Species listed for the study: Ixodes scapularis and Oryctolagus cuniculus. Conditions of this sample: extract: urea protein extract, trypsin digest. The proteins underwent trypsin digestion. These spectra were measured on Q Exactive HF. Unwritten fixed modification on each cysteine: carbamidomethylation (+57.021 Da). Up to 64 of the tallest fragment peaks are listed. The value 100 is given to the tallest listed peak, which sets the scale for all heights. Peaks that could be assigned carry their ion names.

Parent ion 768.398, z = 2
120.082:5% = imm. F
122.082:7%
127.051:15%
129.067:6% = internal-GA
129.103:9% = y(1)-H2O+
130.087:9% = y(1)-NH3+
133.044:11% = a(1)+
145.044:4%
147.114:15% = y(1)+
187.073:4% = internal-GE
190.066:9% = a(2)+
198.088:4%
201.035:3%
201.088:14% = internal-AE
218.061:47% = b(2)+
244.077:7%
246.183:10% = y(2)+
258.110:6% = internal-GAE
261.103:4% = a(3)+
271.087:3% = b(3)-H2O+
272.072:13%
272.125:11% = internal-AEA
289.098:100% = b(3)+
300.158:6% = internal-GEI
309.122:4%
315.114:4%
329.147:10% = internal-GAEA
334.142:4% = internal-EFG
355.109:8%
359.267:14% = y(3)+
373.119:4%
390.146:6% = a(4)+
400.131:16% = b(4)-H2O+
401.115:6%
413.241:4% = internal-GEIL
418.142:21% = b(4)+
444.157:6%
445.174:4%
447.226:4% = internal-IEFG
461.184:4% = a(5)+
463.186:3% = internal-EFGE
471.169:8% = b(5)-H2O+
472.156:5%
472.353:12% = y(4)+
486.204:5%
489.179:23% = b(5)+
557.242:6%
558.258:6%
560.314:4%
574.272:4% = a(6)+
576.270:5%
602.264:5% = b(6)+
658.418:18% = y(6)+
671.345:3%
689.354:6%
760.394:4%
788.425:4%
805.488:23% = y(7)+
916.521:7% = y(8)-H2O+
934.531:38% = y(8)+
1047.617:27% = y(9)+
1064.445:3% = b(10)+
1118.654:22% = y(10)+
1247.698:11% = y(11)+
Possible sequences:
* CGAEAIEFGEILVK - 99%
Modified residues: only the fixed ones | Molecular formula: C68H110N16O22S | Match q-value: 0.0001 | Protein match: Putative salivary protein (8037993, Q4PN05) | Position in protein: 166-179